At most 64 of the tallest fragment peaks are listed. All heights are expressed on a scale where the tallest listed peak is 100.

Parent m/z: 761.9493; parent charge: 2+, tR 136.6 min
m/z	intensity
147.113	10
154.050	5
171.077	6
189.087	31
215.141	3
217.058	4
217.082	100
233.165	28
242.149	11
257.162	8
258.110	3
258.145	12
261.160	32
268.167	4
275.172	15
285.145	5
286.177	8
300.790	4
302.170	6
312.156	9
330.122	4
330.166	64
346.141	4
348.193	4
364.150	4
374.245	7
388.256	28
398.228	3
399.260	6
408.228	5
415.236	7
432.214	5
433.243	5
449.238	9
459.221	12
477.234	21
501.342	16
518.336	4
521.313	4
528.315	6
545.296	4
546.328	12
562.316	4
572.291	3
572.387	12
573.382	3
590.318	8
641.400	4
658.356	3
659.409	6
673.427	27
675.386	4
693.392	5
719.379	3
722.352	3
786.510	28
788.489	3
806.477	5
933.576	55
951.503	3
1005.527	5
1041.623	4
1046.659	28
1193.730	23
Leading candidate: SEIFLFLTAILQK - 99%
Chemical formula: C74H119N15O19
Cleavages seen: 10 of 12
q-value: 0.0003
Protein match: unspecific monooxygenase (Cyp2t1, E9PSZ7)
Species: Rattus norvegicus
Precursor neutral mass: 1521.884 Da
Marked peaks:
- y1 +K, 147.113
- y2 +Q, 275.172
- y3 +L, 388.256
- y4 +I, 501.342
- y6 +TA, 673.427
- y7 +L, 786.510
- y8 +F, 933.576
- y9 +L, 1046.659
- y10 +F, 1193.730
- b2 +SE, 217.082
- b3 +I, 330.166
- b4 +F, 477.234
- b5 +L, 590.318
- y2-H2O, 257.162
- y2-NH3, 258.145
- b3-H2O, 312.156
- b4-H2O, 459.221
- b6-H2O, 719.379
- a2, 189.087
- a3, 302.170
- a4, 449.238
- internal-LT, 215.141
- internal-IF-CO, 233.165
- internal-LQ, 242.149
- internal-IF, 261.160
- internal-LTA-H2O, 268.167
- internal-LTA, 286.177
- internal-IFL, 374.245
- internal-LTAI, 399.260
- internal-FLF, 408.228
- internal-FLTA, 433.243
- internal-IFLF, 521.313

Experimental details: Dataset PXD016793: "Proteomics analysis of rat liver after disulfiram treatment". The sample analysed here came from Rattus norvegicus. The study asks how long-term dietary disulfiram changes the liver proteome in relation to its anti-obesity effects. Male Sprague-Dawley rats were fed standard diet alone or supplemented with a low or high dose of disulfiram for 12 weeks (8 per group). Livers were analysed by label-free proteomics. The sample: strain: Sprague-Dawley; material: liver; treatment: none (standard diet alone); dose: 0 mg/kg body weight; medium: standard diet; time: 12 weeks. The proteins were cleaved with trypsin. Acquired on Q Exactive with HCD.